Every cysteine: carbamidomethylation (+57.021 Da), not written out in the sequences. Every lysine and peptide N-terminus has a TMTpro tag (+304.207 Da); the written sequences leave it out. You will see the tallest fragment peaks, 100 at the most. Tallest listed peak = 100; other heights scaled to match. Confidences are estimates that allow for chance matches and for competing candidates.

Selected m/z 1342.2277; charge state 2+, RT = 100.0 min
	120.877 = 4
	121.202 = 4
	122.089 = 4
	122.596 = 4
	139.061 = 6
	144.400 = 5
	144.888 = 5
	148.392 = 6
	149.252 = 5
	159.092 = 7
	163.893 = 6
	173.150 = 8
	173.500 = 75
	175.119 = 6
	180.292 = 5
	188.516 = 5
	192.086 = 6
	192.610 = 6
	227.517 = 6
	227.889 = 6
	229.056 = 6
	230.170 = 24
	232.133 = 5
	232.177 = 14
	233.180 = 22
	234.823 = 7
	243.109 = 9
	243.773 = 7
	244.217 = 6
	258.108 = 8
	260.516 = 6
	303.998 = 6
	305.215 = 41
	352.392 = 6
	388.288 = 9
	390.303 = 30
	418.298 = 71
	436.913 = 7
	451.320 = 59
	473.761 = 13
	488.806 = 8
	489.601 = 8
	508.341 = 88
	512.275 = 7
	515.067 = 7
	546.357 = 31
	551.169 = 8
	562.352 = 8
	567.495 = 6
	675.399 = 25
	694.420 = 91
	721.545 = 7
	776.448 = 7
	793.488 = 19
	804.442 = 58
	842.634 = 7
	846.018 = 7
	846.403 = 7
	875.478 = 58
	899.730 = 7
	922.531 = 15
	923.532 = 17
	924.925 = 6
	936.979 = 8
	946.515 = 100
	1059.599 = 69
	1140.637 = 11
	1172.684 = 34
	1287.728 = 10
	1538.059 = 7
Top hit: LQEEAALINQEFAEVWGK
P(correct): 99%
Modified residues: only the fixed ones
Chemical formula: C110[13C]14H193N25[15N]4O36
Calculated mass: 2682.4514 Da
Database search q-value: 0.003
From protein: Angiotensin-converting enzyme (Ace, P47820)
Location: 88-105
Species: Rattus norvegicus
Neutral mass: 2682.441 Da
Peaks accounted for: W immonium (159.092), int NQ (243.109), int QE (258.108), tag ion (305.215), a(1)+ (390.303), b(1)+ (418.298), y(1)+ (451.320), y(2)+ (508.341), b(2)+ (546.357), b(3)+ (675.399), y(3)+ (694.420), a(4)+ (776.448), y(4)+ (793.488), b(4)+ (804.442), b(5)+ (875.478), y(5)+ (922.531), y(5)+ isotope (923.532), b(6)+ (946.515), b(7)+ (1059.599), y(7)+ (1140.637), b(8)+ (1172.684)

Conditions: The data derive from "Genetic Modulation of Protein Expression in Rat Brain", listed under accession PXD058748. The sample was taken from Rattus norvegicus. Sample conditions: material: whole brain. Proteolysis: trypsin. The spectra come from Orbitrap Fusion, and fragmentation was by HCD.